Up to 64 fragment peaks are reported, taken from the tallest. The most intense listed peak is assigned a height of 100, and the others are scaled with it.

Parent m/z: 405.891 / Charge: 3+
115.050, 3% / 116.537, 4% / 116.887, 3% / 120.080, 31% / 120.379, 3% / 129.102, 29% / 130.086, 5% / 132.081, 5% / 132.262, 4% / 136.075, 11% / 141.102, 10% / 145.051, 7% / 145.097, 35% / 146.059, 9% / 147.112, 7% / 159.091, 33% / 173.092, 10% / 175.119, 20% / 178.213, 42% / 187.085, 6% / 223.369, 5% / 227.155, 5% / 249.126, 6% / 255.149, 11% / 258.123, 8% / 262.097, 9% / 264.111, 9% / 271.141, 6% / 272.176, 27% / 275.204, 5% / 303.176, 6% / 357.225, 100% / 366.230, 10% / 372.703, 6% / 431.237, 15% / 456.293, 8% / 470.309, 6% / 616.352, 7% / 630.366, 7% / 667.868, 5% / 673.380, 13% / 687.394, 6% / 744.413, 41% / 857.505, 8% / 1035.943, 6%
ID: TAWIAK[+114.0429]QQR
Conf.: 0.99
Other contenders: none close
Molecular formula: C53H86N18O15; Calculated monoisotopic mass: 1214.6520 Da; Protein: GTPase-activating protein and VPS9 domain-containing protein 1 (GAPVD1, Q14C86); Position in protein: 44-52; Protein's organism: Homo sapiens; Order not shown by the fragments: T1-A2
Fragment annotation: 175.119 y1, 303.176 y2, 431.237 y3, 673.380 y4, 744.413 y5, 372.703 y5++, 857.505 y6, 173.092 b2, 145.097 a2, 159.091 W immonium

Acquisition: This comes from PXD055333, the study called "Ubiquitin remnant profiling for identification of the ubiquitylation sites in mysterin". The biological material was derived from Homo sapiens. Sample details: strain: HEK293T; material: cells; genotype: mysterin ATPase mutant (K2426A/K2775A) overexpression; extract: K-ε-GG ubiquitin remnant peptide enrichment. Digestion enzyme: trypsin. These are HCD spectra acquired on Orbitrap Fusion Lumos.